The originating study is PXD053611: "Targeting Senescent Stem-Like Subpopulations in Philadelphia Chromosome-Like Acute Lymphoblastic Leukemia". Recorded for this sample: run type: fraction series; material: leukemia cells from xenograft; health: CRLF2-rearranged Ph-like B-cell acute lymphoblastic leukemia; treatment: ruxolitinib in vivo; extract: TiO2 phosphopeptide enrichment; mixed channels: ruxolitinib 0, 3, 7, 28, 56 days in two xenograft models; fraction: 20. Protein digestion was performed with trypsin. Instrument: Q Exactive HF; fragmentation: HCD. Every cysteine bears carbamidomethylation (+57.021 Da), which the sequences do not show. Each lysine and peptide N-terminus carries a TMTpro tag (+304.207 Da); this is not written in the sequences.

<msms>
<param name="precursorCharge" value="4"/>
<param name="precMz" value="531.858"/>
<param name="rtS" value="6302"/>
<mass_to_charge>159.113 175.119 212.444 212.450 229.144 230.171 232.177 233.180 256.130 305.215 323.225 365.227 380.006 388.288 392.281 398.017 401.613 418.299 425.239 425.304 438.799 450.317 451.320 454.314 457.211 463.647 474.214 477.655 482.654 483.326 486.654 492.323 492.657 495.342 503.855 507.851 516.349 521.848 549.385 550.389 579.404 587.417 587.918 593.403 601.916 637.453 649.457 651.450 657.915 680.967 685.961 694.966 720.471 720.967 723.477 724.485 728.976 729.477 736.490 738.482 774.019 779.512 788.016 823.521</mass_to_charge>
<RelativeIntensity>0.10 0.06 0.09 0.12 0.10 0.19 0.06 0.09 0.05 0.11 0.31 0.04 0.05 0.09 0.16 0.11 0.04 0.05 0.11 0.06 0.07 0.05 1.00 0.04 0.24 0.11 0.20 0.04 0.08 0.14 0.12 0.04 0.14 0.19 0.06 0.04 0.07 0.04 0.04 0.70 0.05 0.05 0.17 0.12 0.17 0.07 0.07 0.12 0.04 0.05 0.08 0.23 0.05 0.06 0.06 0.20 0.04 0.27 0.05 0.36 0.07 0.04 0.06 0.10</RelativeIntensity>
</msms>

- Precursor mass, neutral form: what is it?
  The calculation (m/z − 1.00728) × 4 returns 2123.403 Da.

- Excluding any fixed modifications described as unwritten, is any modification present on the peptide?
  No modifications to list.

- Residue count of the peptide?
  Length: 11 residues.

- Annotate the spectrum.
  m/z 305.215: intact tag
m/z 401.613: b5+++
m/z 438.799: b2-NH3++
m/z 451.320: y1
m/z 463.647: b7+++
m/z 492.657: b8+++
m/z 495.342: b3-NH3++
m/z 503.855: b3++
m/z 550.389: y2
m/z 593.403: b5-NH3++
m/z 601.916: b5++
m/z 649.457: y3
m/z 651.450: b6++
m/z 685.961: b7-H2O++
m/z 694.966: b7++
m/z 729.477: b8-H2O++
m/z 736.490: y4
m/z 738.482: b8++
m/z 788.016: b9++
m/z 823.521: y5

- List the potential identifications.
  RKLPVVSSVVK (high)

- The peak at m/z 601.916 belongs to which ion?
  The peak at m/z 601.916 is b5++: the first 5 residues (RKLPV), charge 2+.

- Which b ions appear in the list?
  b3, b5, b6, b7, b8 and b9.

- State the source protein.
  Zinc finger CCCH domain-containing protein 14 (Zc3h14, Q8BJ05), residues 294 to 304.

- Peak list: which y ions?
  y1, y2, y3, y4 and y5.